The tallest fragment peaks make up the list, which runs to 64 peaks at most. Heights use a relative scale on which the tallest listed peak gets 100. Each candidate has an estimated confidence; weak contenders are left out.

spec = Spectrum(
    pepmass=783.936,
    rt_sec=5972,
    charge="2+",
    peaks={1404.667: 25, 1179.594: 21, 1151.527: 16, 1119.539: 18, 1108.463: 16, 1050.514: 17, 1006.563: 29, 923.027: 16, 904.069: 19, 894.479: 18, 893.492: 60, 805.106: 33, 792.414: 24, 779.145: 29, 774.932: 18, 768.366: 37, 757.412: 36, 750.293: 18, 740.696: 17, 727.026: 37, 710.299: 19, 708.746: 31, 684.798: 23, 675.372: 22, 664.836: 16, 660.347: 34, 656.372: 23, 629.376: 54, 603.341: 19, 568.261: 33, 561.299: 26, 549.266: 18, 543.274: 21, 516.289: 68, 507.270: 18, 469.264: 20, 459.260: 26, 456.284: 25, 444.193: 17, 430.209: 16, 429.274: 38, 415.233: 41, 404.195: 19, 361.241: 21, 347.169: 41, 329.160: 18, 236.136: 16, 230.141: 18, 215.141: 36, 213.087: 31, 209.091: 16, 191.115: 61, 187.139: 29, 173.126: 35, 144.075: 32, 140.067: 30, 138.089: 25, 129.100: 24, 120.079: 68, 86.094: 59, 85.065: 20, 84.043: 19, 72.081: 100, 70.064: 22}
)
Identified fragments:
y4 459.260
y5 516.289
y6 629.376
y8 893.492
y9 1006.563
b3 347.169
b5 561.299
b3-H2O 329.160
b4-H2O 430.209
b6-H2O 656.372
b7-H2O 757.412
a2 191.115
prec-H2O 2+ 774.932
Imm-V 72.081
Imm-Q-NH3 84.043
Imm-L/I 86.094
Imm-F 120.079
Potential peptides: {"AFQTLLTYIGNVAR": "fairly confident"}
Mods: none
Formula: C72H115N19O20
Explained intensity: 39%
From protein: UBX domain-containing protein 1 (L484_022030, W9RP67)
Residues: 323-336
Precursor neutral mass: 1565.857 Da

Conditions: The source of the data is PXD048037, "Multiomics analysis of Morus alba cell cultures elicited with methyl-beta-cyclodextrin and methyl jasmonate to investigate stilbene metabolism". Species sampled: Morus alba. Sample conditions: material: suspension culture cells; extract: total protein, phenol extraction, tryptic digest. The proteins underwent trypsin digestion. The instrument was 6550 iFunnel Q-TOF LC/MS, and the fragmentation method was CID.